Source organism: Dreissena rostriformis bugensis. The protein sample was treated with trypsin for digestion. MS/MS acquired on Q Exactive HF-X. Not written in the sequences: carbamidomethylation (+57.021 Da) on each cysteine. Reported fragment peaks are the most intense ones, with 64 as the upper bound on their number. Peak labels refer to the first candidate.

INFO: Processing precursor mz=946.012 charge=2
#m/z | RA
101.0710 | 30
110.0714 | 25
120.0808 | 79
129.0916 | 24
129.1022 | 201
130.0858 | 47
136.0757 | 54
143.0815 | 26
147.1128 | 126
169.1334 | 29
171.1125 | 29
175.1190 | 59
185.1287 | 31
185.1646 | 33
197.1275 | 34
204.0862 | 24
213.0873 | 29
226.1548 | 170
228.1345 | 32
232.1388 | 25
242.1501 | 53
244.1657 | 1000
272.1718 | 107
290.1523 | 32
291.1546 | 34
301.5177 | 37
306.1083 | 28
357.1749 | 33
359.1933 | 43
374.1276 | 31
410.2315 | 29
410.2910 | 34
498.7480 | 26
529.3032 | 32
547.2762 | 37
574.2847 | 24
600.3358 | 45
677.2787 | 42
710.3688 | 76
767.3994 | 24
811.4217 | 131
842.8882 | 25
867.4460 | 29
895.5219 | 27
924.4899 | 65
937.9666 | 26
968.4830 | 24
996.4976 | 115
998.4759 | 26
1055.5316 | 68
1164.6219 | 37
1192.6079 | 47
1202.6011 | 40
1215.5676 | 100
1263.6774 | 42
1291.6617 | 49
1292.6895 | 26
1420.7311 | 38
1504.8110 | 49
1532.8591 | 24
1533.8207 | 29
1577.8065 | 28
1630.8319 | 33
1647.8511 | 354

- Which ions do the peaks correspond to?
  y1 147.1128
y2 244.1657
y3 359.1933
y5 529.3032
y6 600.3358
y9 895.5219
b7 867.4460
b8 996.4976
b8(2+) 498.7480
b9(2+) 547.2762
b10 1192.6079
b11 1291.6617
b13(2+) 710.3688
b15 1647.8511
y1-18 129.1022
y1-17 130.0858
y2-18 226.1548
b15-17 1630.8319
a10 1164.6219
internal PV-28 169.1334
internal VA 171.1125
internal PV 197.1275
internal DP 213.0873
internal VAG 228.1345
internal AGL 242.1501
internal AGLD 357.1749
immonium F 120.0808
immonium Y 136.0757

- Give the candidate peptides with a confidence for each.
  1. RFGPYFVEPVVAGLDPK (confidence 0.99)

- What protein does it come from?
  Proteasome subunit beta (DPMN_057576, A0A9D4HEI1, Dreissena polymorpha), residues 99 to 115.

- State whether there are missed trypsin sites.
  Missed after R1; count 1.

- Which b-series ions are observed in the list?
  b7, b8, b9, b10, b11, b13 and b15.